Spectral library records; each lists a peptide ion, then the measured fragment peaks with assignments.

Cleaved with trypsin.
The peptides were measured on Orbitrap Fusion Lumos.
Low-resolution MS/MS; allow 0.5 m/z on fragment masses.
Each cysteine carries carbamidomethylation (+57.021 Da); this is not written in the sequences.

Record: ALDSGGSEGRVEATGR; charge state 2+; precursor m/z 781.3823
157.07[17]
175.18[18] (y1)
185.13[14]
300.24[14]
333.33[12]
387.29[12]
404.29[76] (y4)
423.38[77] (y8^2)
516.58[11]
531.44[12]
533.37[24] (y5)
559.86[17]
588.42[29]
610.19[10]
614.23[18]
623.17[32]
632.05[1000] (y13^2)
672.03[15]
680.86[34]
689.55[129] (y14^2)
699.49[13]
717.41[15] (b8)
728.67[22]
737.60[10]
741.28[18]
746.14[19]
750.74[20]
755.26[21]
757.56[15]
759.55[79]
763.71[96]
766.56[20]
772.65[287] (parent-H2O^2)
828.51[50] (y8-NH3)
845.47[27] (y8)
859.51[15]
913.53[12]
930.49[31] (b10)
957.55[33] (y9-NH3)
1001.76[13]
1029.44[14]
1044.58[32] (y10-NH3)
1101.61[53] (y11-NH3)
1115.59[11]
1130.55[17]
1158.57[192] (b12)
1202.62[15]
1229.63[32] (b13)
1245.63[47] (y13-NH3)
1317.68[14]
1330.75[18]
1342.69[17]
1360.69[96] (y14-NH3)
1369.74[10]
1387.73[70] (b15)
1405.78[71]
How sure: very high, 99%